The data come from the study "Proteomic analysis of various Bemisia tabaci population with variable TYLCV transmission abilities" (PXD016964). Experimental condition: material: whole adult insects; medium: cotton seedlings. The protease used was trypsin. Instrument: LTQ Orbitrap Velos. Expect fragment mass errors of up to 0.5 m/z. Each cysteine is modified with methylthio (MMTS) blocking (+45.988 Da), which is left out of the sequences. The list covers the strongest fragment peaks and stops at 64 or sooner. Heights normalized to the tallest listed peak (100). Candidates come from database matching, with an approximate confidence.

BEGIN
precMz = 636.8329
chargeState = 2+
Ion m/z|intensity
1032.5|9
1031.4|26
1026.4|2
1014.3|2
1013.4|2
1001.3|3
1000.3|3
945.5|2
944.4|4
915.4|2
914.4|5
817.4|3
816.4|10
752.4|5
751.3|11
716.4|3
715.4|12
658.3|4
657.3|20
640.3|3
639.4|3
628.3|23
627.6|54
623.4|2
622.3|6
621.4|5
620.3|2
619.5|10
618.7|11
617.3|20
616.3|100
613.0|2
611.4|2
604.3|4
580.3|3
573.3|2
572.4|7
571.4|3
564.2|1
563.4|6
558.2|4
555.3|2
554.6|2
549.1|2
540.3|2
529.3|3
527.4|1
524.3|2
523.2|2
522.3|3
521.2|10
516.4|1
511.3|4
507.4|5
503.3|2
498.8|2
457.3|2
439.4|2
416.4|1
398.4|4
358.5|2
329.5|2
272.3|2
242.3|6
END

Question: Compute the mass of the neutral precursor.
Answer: Computed: 1271.651 Da. Method: (m/z − 1.00728) × 2.

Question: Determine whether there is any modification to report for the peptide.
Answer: No modification to report.

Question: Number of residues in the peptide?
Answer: It contains 11 residues.

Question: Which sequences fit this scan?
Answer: LQSQTVPTNER (near certain, 99%)

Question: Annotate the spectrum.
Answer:
| m/z | ion |
|---|---|
| 457.3 | b4 |
| 540.3 | b5-18 |
| 558.2 | b5 |
| 580.3 | y10(2+) |
| 616.3 | y5 |
| 617.3 | y5 13C |
| 627.6 | precursor-18(2+) |
| 639.4 | b6-18 |
| 640.3 | b6-17 |
| 657.3 | b6 |
| 658.3 | b6 13C |
| 715.4 | y6 |
| 716.4 | y6 13C |
| 816.4 | y7 |
| 817.4 | y7 13C |
| 944.4 | y8 |
| 945.5 | y8 13C |
| 1031.4 | y9 |
| 1032.5 | y9 13C |